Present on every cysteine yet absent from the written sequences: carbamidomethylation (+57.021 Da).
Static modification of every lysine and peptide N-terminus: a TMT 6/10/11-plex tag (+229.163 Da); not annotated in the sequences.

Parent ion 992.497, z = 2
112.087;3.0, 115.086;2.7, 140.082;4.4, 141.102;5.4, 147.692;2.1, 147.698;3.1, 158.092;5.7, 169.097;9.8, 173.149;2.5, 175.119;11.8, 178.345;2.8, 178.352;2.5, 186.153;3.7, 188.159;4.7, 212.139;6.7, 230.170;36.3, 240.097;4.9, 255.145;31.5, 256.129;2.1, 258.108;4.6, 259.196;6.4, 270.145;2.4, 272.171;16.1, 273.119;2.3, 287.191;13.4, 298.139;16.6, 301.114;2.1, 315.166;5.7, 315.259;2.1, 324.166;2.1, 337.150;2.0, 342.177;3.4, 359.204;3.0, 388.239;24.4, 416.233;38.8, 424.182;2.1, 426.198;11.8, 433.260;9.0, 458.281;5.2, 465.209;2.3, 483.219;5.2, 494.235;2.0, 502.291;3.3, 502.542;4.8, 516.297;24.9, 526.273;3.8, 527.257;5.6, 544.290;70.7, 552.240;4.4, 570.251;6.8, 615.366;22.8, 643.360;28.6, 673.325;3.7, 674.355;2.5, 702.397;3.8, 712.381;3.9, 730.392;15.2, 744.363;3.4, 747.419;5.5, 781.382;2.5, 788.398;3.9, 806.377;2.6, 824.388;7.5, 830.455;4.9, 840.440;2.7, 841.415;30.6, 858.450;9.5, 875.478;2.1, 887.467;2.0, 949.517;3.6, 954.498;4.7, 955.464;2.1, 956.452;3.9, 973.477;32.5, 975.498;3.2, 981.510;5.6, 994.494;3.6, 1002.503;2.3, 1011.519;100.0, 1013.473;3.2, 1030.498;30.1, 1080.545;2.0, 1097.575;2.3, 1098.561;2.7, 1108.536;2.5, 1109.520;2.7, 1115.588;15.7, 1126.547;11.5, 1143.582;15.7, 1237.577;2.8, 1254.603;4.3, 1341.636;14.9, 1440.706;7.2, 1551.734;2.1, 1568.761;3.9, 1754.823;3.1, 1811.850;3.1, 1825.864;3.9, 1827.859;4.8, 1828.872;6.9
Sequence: GEQVSQN(deam)GLPAEQGSPR
Confidence: 99%
Next best: -
Modifications: deamidation on N7 | Explained intensity: 84% | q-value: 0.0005 | Observed mass: 1982.979 Da | Residues the ladder does not order: none
Ion assignments: {"y10": 1011.52, "b3": 544.29, "b2": 416.23, "tag ion": 230.17, "b7": 973.48, "y2-NH3": 255.15, "y8": 841.42, "b8": 1030.50, "b4": 643.36, "a3": 516.30, "a2": 388.24, "a4": 615.37, "int(PAE)": 298.14, "y2": 272.17, "a9": 1115.59, "b9": 1143.58, "b5": 730.39, "y13": 1341.64, "b1": 287.19, "int(PAEQ)": 426.20, "y1": 175.12, "y11": 1126.55, "int(PA)": 169.10, "b6": 858.45, "y8-NH3": 824.39, "b12": 1440.71, "int(PAEQGS)": 570.25, "a1": 259.20, "int(QVS)": 315.17, "y1-NH3": 158.09, "int(PA-CO)": 141.10, "int(PAEQG)": 483.22, "int(EQ-H2O)": 240.10, "a6": 830.46, "y9": 954.50, "int(EQ)": 258.11, "y12": 1254.60, "b7-NH3": 956.45, "b5-H2O": 712.38, "b13": 1568.76, "a5": 702.40, "y6": 673.33, "y10-NH3": 994.49, "y3-NH3": 342.18, "y7": 744.36, "b8-NH3": 1013.47, "immonium R-NH3": 112.09, "y3": 359.20, "y12-NH3": 1237.58, "y11-NH3": 1109.52, "b6-H2O": 840.44, "y11-H2O": 1108.54, "int(QGS)": 273.12, "a8": 1002.50, "b13-NH3": 1551.73, "b7-H2O": 955.46, "int(QN(deam)G)": 301.11}

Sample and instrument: Species listed for the study: Homo sapiens and Mus musculus. Conditions of this sample: material: patient-derived xenograft tumor; clinical group: ER-positive breast cancer; fraction: 05. The proteins were cleaved with trypsin. Fragmentation: HCD; instrument: LTQ Orbitrap.